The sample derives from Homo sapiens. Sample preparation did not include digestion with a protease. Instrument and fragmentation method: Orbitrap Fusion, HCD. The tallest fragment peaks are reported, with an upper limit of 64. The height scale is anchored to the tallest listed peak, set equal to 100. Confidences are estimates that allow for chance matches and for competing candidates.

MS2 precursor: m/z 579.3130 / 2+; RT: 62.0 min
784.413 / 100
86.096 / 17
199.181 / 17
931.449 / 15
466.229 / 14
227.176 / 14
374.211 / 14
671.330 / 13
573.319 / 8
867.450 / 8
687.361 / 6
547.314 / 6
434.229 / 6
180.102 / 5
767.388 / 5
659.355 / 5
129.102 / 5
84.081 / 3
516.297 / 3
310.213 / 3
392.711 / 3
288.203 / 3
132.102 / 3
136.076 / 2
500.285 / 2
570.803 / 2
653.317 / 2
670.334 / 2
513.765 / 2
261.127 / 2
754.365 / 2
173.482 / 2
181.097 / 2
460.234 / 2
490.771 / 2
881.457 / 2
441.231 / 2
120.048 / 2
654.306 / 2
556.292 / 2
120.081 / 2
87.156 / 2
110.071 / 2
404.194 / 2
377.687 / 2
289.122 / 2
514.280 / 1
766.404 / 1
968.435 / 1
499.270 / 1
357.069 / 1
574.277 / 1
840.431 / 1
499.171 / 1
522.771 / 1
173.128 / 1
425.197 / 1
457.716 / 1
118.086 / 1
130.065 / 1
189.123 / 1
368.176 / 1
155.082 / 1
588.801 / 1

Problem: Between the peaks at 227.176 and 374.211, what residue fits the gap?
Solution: The step is 147.035; methionine (M) with oxidation has residue mass 147.035 and matches it.

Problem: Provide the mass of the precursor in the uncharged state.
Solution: With 1.00728 as the proton mass, (m/z − 1.00728) × 2 = 1156.611 Da.

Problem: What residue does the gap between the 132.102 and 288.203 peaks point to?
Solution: The gap amounts to 156.101; the matching residue is arginine (R) at residue mass 156.101.

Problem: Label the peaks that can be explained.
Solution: y1 +I at 132.10 | y2 +R at 288.20 | y4 +PM at 516.30 | y5 +G at 573.32 | y6 +N at 687.36 | y7 +P at 784.41 | y7(2+) at 392.71 | y8 +M(ox) at 931.45 | y8(2+) at 466.23 | y9(2+) +L at 522.77 | b2 +LL at 227.18 | b3 +M(ox) at 374.21 | b9(2+) at 513.77 | y4-NH3 at 499.27 | y5-NH3 at 556.29 | y6-NH3 at 670.33 | y7-NH3 at 767.39 | y8-CH4SO at 867.45 | y8-CH4SO(2+) at 434.23 | y8-NH3(2+) at 457.72 | y9-CH4SO(2+) at 490.77 | b3-CH4SO at 310.21 | a2 at 199.18 | p-CH4SO(2+) at 547.31 | p-NH3(2+) at 570.80 | internal GP at 155.08 | internal LM(ox) at 261.13 | internal PNGPMR at 653.32 | imm L/I at 86.10

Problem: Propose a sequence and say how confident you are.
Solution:
- LLM(ox)PNGPMRI (confident)

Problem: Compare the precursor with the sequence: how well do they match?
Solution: Error in ppm: +1.5 (calculated m/z 579.3121).

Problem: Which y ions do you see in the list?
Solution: y1, y2, y4, y5, y6, y7, y8 and y9.

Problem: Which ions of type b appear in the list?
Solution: b2, b3 and b9.

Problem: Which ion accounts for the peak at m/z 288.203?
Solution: The ion y2 accounts for m/z 288.203: the last 2 residues (RI), charge 1+.